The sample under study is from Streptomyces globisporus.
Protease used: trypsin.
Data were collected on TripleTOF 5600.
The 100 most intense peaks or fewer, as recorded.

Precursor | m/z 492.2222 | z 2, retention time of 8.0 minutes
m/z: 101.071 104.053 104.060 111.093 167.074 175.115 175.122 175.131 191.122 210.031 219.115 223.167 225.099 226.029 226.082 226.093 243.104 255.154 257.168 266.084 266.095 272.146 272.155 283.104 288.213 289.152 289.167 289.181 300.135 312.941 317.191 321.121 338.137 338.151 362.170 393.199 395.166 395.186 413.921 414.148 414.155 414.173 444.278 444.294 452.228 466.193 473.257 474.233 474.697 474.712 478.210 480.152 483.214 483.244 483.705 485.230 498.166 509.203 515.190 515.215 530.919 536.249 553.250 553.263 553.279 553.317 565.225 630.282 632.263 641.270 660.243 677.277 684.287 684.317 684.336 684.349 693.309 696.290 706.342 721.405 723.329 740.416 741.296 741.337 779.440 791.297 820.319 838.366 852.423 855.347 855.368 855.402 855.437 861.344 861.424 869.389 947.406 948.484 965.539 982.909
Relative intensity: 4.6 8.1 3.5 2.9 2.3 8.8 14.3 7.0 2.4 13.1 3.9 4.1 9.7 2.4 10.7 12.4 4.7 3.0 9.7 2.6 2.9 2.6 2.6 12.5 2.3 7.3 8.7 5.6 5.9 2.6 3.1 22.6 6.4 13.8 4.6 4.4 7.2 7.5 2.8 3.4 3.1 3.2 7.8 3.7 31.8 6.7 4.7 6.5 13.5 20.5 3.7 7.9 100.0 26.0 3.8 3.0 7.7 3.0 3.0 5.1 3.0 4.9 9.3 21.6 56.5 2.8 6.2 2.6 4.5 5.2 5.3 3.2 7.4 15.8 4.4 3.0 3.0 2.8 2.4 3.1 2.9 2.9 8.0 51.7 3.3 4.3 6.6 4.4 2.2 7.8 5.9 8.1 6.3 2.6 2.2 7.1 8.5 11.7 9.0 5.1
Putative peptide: QNGMTYNR
Confidence: secure
Mods: none | Monoisotopic mass: 982.4291 Da | Backbone bonds with an ion: 7 of 7 | From protein: Large ribosomal subunit protein bL20 (rplT, A0A2U8NV05) | Residues: 71-78 | Neutral mass: 982.430 Da
Peak labels:
483.214 parent-H2O++
553.279 y4+
741.337 y6+
452.228 y3+
684.317 y5+
175.122 y1+
283.104 b3-NH3+
226.082 b2-NH3+
225.099 b2-H2O+
289.167 y2+
104.053 Imm-M
300.135 b3+
855.368 y7+
536.249 y4-NH3+
243.104 b2+
101.071 a1+
362.170 y6-H2O++
838.366 y7-NH3+
483.705 parent-NH3++
414.148 b4-NH3+
677.277 b6-H2O+
515.190 b5-NH3+
723.329 y6-H2O+